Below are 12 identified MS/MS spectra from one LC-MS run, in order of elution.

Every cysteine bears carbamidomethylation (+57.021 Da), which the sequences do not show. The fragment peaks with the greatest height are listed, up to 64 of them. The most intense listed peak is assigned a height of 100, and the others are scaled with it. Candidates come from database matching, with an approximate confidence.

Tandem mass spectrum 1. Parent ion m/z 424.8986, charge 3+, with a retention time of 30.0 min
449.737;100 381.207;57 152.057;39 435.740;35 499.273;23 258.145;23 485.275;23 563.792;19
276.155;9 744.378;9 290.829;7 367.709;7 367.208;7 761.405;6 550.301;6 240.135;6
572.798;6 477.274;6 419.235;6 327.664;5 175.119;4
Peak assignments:
- y2-H2O, 258.145
- y2, 276.155
- b6^2+, 381.207
- b7^2+, 449.737
- b8^2+, 499.273
- b9^2+, 563.792
- b6-NH3, 744.378
- b6, 761.405
Top hit: RRAFTEHVEK - strong

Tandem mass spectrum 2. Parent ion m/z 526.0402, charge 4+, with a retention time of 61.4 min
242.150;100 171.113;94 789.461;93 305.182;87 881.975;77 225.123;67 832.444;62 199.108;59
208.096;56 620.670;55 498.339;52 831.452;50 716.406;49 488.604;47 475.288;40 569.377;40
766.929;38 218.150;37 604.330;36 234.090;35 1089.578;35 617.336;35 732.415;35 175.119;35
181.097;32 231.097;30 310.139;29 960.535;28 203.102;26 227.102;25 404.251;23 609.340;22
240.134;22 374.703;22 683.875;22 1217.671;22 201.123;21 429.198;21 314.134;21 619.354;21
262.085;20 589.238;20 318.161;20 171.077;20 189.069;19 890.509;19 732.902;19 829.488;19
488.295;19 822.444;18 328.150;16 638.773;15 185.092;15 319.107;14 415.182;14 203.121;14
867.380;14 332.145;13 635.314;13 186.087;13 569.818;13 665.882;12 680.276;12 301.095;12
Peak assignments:
- internal AV, 171.113
- internal PT-H2O, 181.097
- internal TT-H2O, 185.092
- internal PT, 199.108
- y2-NH3, 201.123
- internal TT, 203.102
- y2, 218.150
- b2-NH3, 225.123
- internal TE, 231.097
- b2, 242.150
- y3, 305.182
- internal PTE-H2O, 310.139
- internal TET-H2O, 314.134
- internal PTE, 328.150
- internal TET, 332.145
- y4, 404.251
- internal PTET, 429.198
- y5, 475.288
- y6, 604.330
- y11^2+, 609.340
- y17^3+, 620.670
- y12^2+, 665.882
- y13^2+, 716.406
- y14^2+, 766.929
- y15-H2O^2+, 822.444
- y15^2+, 831.452
- y8, 832.444
- y16^2+, 881.975
- y9, 960.535
- y10, 1089.578
- y11, 1217.671
Top hit: LQPTETTLKEKDIEAVSAK - very strong

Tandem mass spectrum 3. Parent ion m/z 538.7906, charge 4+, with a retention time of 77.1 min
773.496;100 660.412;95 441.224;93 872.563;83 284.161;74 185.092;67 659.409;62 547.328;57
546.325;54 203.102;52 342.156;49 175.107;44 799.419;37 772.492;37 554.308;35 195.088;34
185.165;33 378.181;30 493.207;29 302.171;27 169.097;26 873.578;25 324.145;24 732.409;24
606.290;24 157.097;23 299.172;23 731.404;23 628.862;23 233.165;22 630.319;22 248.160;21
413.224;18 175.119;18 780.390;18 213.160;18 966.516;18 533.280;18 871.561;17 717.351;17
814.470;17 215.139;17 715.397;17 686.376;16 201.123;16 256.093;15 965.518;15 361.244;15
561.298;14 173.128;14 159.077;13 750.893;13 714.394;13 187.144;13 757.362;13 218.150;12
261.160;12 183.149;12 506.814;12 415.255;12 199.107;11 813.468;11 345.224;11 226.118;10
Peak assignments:
- b2, 195.088
- y2-NH3, 201.123
- y2, 218.150
- b3-H2O, 324.145
- b3, 342.156
- y3, 378.181
- b4, 441.224
- y4, 493.207
- y14^3+, 533.280
- b5, 554.308
- y5, 606.290
- y11^2+, 628.862
- y12^2+, 686.376
- y13^2+, 750.893
- y14^2+, 799.419
Top hit: HGFVLPEDKRVPAVIDCAK picked at isotope +1 - strong
Another precursor seems to contribute: TTVILGQLTK [z=2] - b2 203.102, y2 248.160, b3 302.171, y3 361.244, b4 415.255, y5 546.325, y6 659.409, y7 772.492, y8 871.561

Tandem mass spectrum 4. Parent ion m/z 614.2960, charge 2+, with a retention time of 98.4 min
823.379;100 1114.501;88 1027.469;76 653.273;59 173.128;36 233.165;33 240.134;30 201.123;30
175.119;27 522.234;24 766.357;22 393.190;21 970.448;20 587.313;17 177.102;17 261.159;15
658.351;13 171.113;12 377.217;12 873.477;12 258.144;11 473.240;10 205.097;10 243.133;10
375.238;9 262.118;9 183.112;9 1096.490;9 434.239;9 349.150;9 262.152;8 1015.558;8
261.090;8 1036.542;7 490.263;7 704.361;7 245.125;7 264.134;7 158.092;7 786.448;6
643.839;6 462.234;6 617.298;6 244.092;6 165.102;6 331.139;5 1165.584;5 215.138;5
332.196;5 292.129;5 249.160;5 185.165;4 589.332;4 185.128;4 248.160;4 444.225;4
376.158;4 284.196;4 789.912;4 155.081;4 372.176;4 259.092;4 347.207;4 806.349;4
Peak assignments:
- y1-NH3, 158.092
- internal GL, 171.113
- a2, 173.128
- y1, 175.119
- internal GF-CO, 177.102
- b2-H2O, 183.112
- b2, 201.123
- internal GF, 205.097
- b3-H2O, 240.134
- y2-NH3, 245.125
- b3, 258.144
- internal ME, 261.090
- internal GFG, 262.118
- y2, 262.152
- internal SGF, 292.129
- internal SGFG, 349.150
- y3, 393.190
- a5, 434.239
- b5-H2O, 444.225
- b5, 462.234
- y4, 522.234
- y5, 653.273
- y6, 766.357
- y7-NH3, 806.349
- y7, 823.379
- y8, 970.448
- y9, 1027.469
- y10-H2O, 1096.490
- y10, 1114.501
Top hit: ISGFGLMEMSR - very strong
Another precursor seems to contribute: FLAVLEEYSKAPDVTR [z=3] - b2 261.159, b3 332.196, y3 375.238, y4 490.263, y5 587.313, y6 658.351, y7 786.448, y8 873.477, y9 1036.542, y10 1165.584

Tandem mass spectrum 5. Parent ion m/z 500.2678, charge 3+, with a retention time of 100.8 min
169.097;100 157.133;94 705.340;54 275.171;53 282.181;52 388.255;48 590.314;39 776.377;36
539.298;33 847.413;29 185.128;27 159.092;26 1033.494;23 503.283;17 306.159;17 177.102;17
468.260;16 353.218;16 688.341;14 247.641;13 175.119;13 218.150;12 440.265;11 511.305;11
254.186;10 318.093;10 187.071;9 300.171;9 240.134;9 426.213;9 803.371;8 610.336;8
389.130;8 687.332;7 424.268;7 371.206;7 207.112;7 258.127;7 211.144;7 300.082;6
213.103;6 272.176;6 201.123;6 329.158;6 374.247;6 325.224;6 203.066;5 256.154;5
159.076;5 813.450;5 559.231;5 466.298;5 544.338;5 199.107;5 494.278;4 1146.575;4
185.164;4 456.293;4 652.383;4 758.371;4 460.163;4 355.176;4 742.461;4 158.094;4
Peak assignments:
- a2, 157.133
- internal AD-CO, 159.076
- immonium W, 159.092
- internal PA, 169.097
- b2, 185.128
- internal AD, 187.071
- y2-NH3, 201.123
- internal DS, 203.066
- internal LP, 211.144
- y2, 218.150
- a3, 254.186
- internal IW-CO, 272.176
- y3, 275.171
- b3, 282.181
- internal DSD-H2O, 300.082
- internal IW, 300.171
- internal DSD, 318.093
- a4, 325.224
- internal WAA, 329.158
- b4, 353.218
- internal AIW, 371.206
- y4, 388.255
- internal ADSD, 389.130
- b5, 466.298
- internal PAIW, 468.260
- y5, 503.283
- internal PAIWA, 539.298
- y6, 590.314
- internal PAIWAA, 610.336
- b6, 652.383
- y7-H2O, 687.332
- y7, 705.340
- y8-H2O, 758.371
- y8, 776.377
- y9, 847.413
- y10, 1033.494
- y11, 1146.575
Top hit: ALPAIWAADSDIGAK - very strong

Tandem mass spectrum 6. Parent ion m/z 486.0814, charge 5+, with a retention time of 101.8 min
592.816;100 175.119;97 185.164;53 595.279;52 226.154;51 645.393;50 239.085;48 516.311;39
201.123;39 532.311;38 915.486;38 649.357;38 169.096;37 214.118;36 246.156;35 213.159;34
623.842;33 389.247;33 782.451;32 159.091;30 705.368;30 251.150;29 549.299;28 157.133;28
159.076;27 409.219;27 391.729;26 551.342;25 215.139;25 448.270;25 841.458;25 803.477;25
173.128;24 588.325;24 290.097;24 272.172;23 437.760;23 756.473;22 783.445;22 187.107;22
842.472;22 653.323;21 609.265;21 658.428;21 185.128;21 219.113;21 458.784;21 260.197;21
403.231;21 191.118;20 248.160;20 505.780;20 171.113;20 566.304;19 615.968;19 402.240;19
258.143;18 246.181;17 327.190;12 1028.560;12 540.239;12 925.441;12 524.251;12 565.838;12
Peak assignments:
- b3, 214.118
- y5-NH3^2+, 258.143
- y2, 260.197
- internal SSD, 290.097
- y7^2+, 391.729
- internal HITG, 409.219
- y8^2+, 448.270
- y9^2+, 505.780
- y5, 532.311
- y10^2+, 549.299
- y17^3+, 588.325
- y11^2+, 592.816
- y6, 645.393
- y12^2+, 649.357
- y7, 782.451
Top hit: AAAPKPKPPASILSSDLHITGNIK - strong

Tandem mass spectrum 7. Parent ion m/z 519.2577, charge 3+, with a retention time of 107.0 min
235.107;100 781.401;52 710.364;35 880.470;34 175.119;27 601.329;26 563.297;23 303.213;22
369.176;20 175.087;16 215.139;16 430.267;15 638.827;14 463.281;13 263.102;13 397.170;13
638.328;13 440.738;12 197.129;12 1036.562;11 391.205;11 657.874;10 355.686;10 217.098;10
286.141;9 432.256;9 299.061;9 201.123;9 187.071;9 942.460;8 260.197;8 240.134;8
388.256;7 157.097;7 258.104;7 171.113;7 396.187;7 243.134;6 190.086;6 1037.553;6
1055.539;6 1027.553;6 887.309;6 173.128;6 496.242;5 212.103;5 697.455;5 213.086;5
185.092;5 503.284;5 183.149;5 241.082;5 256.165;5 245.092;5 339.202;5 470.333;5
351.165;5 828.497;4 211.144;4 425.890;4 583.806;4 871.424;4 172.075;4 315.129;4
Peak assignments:
- internal GV, 157.097
- internal VA, 171.113
- y1, 175.119
- internal EG, 187.071
- a2, 235.107
- b2-H2O, 245.092
- internal GVV, 256.165
- b2, 263.102
- internal EGV, 286.141
- y2, 303.213
- internal QEG, 315.129
- y5^2+, 355.686
- y6^2+, 391.205
- y3, 432.256
- y7^2+, 440.738
- y4, 563.297
- y11-H2O^2+, 638.328
- y11-NH3^2+, 638.827
- y5, 710.364
- y6, 781.401
- y7, 880.470
- y9, 1036.562
Top hit: DFQEGVVAFMEKR - very strong

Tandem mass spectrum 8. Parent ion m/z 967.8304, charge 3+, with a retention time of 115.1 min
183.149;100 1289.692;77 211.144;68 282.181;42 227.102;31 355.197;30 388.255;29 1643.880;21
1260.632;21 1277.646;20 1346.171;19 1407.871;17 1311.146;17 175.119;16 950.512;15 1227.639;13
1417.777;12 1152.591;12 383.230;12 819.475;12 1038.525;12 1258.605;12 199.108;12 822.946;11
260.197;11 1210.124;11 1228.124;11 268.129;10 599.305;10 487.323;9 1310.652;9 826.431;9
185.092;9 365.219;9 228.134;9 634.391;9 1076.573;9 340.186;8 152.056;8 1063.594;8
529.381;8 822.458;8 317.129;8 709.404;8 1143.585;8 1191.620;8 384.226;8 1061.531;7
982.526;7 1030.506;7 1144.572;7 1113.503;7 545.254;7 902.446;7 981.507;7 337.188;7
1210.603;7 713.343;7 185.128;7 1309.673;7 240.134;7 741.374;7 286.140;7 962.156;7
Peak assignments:
- a2, 183.149
- internal LA, 185.128
- internal PE-CO, 199.108
- b2, 211.144
- internal PE, 227.102
- internal NL, 228.134
- y2, 260.197
- b3, 282.181
- internal MGQ, 317.129
- internal PEK-H2O, 337.188
- internal PEI, 340.186
- internal PEK, 355.197
- b4-H2O, 365.219
- b4, 383.230
- y4, 388.255
- y5, 487.323
- b6, 599.305
- y6, 634.391
- y13^2+, 709.404
- b7, 713.343
- y8, 819.475
- y15^2+, 822.458
- b8, 826.431
- y9, 950.512
- p-NH3^3+, 962.156
- y18^2+, 981.507
- y19^2+, 1038.525
- b20-H2O^2+, 1061.531
- y10, 1063.594
- y21-NH3^2+, 1143.585
- b11, 1144.572
- b12, 1258.605
- y12, 1289.692
- y24^2+, 1310.652
- y24^2+ isotope, 1311.146
- y25^2+, 1346.171
- y13, 1417.777
- y15, 1643.880
Top hit: PLATTDNLNFGNPEKPEIMGQFVGAIK - strong

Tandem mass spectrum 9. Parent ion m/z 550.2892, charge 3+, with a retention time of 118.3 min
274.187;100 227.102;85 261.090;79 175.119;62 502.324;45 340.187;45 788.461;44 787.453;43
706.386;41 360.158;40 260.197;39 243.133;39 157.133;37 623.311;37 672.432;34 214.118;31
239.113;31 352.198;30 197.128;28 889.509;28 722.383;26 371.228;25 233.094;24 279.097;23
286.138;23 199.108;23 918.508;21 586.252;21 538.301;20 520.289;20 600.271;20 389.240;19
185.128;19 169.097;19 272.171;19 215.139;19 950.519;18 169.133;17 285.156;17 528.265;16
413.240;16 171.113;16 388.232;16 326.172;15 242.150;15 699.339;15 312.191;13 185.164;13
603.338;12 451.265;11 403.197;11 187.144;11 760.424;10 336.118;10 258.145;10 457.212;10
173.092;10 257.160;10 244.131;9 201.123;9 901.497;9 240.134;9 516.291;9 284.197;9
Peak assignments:
- a2, 233.094
- y2, 260.197
- b2, 261.090
- internal GII, 284.197
- internal DGI, 286.138
- internal EVP, 326.172
- internal YDG, 336.118
- internal PEI, 340.187
- b3, 360.158
- y3-H2O, 371.228
- y3, 389.240
- internal GIIE, 413.240
- b4, 457.212
- y4, 502.324
- b5, 586.252
- y6, 672.432
- b6, 699.339
- y7, 787.453
- y8, 950.519
Top hit: MEVPEIYDGIIEIK - very strong
Another precursor seems to contribute: THLVSPAMAAAAALTGKLTDVR [z=4] - y1 175.119, b2 239.113, y2 274.187, b3 352.198, b4 451.265, b5 538.301, b7 706.386, y7 788.461, y8 889.509

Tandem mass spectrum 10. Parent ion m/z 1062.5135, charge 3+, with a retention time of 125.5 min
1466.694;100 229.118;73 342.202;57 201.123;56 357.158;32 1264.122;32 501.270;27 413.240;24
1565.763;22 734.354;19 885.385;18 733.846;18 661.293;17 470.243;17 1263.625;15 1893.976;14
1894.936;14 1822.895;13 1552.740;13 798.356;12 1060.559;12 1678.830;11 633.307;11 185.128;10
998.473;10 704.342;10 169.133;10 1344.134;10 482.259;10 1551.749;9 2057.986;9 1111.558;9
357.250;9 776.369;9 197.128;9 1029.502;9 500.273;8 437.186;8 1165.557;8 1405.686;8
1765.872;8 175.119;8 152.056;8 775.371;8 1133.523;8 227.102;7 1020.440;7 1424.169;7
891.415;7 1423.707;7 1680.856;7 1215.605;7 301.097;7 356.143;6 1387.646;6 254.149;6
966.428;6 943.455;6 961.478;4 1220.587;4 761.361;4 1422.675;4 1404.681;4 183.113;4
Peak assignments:
- internal PV-CO, 169.133
- internal IA, 185.128
- internal PV, 197.128
- a2, 201.123
- internal PE, 227.102
- b2, 229.118
- b3, 342.202
- internal PEE, 356.143
- internal CPV, 357.158
- b4, 413.240
- internal CLY, 437.186
- internal PVCL, 470.243
- b5-H2O, 482.259
- b5, 500.273
- y5, 501.270
- internal PVCLY, 633.307
- y6, 661.293
- internal PVCLYA, 704.342
- y13^2+, 733.846
- y13^2+ isotope, 734.354
- y7, 798.356
- y8, 885.385
- y9, 998.473
- y10, 1111.558
- y21^2+, 1165.557
- y23^2+, 1263.625
- y23^2+ isotope, 1264.122
- y26^2+, 1422.675
- y13, 1466.694
- y14, 1565.763
- y15, 1678.830
- y16, 1765.872
- y17, 1822.895
Top hit: DIIASCPVCLYAGSLVPEEILSHCPEGAK - very strong

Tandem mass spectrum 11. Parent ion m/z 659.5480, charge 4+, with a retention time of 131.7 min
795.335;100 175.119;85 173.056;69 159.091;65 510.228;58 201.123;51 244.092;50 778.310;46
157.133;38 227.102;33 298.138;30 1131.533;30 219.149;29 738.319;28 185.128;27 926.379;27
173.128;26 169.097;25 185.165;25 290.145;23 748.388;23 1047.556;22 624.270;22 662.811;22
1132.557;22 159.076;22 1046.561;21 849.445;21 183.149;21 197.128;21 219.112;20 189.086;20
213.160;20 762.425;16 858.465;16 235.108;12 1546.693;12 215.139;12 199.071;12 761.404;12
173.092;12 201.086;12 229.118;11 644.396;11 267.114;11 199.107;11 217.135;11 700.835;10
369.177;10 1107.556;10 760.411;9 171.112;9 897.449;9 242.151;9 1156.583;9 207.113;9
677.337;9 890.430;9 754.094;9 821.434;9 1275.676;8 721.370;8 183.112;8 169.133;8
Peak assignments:
- internal TG, 159.076
- immonium W, 159.091
- b2, 173.056
- y1, 175.119
- internal DL-CO, 201.123
- internal AY-CO, 207.113
- internal AF, 219.112
- internal DL, 229.118
- internal AY, 235.108
- internal QL, 242.151
- b3, 244.092
- y2, 290.145
- y4, 510.228
- y5, 624.270
- b12-H2O^2+, 700.835
- y6, 738.319
- y7-NH3, 778.310
- y7, 795.335
- y8, 926.379
- b10, 1131.533
Top hit: DGAFDDLRQLWTGAYMGNNGYDR - strong

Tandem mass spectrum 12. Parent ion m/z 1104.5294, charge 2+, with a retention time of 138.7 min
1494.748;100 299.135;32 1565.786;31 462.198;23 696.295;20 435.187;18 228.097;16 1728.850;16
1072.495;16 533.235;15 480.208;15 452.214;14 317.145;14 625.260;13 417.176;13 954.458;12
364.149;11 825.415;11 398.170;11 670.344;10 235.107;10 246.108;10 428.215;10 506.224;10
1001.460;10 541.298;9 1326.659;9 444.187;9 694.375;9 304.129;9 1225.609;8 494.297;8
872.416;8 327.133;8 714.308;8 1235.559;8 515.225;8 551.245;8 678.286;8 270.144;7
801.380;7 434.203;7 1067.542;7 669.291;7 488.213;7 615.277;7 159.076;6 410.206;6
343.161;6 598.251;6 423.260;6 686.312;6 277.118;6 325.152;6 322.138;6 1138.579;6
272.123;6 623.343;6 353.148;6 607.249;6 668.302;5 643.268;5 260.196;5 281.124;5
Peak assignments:
- b2, 159.076
- b3-H2O, 228.097
- internal AY, 235.107
- b3, 246.108
- y2, 260.196
- internal PAT, 270.144
- internal AEA, 272.123
- b4-H2O, 299.135
- internal SAY-H2O, 304.129
- b4, 317.145
- internal SAY, 322.138
- internal YY, 327.133
- internal EAY, 364.149
- internal AYY, 398.170
- y3, 423.260
- internal PATSA, 428.215
- internal AEAY, 435.187
- a5, 452.214
- b5-H2O, 462.198
- b5, 480.208
- y4, 494.297
- internal PATSAI, 541.298
- a6, 615.277
- y5, 623.343
- b6-H2O, 625.260
- b6, 643.268
- a7, 686.312
- y6, 694.375
- b7-H2O, 696.295
- b7, 714.308
- y7, 825.415
- y8, 954.458
- y9, 1067.542
- y10, 1138.579
- y11, 1225.609
- y12, 1326.659
- y14, 1494.748
- y15, 1565.786
- y16, 1728.850
Top hit: TGSAYYAPATSAIEMAEAYLK - very strong

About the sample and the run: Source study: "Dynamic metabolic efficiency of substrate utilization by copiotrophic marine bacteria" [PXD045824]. Species listed for the study: Alteromonas macleodii and Ruegeria pomeroyi DSS-3. Recorded for this sample: strain: DSS-3; material: cells; medium: glucose + acetate. Protease used: trypsin. The spectra were recorded on Orbitrap Fusion.